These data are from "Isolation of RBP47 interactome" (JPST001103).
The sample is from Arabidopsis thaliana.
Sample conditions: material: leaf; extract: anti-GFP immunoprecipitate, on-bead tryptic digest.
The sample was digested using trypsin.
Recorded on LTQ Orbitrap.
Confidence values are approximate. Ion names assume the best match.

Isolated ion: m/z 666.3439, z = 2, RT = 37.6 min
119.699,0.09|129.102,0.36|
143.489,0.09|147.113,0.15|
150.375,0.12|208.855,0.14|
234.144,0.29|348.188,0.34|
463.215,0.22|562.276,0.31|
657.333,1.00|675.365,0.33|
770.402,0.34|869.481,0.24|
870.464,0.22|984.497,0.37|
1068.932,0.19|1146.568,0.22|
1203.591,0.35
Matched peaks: {"147.113": "y1 +K", "234.144": "y2 +S", "348.188": "y3 +N", "463.215": "y4 +D", "562.276": "y5 +V", "675.365": "y6 +I", "1146.568": "y10", "1203.591": "y11 +G", "657.333": "b6", "770.402": "b7 +I", "869.481": "b8 +V", "984.497": "b9 +D", "129.102": "y1-H2O", "870.464": "y8-H2O"}
Candidates: {"KGEENVIVDNSK": "99%"}
Molecular formula: C55H94N16O22
Calculated mass: 1330.6729 Da
Precursor error: +0.3 ppm
Matched intensity: 88%
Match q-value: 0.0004
Precursor neutral mass: 1330.673 Da
Residues whose order the peaks leave open: E3-V6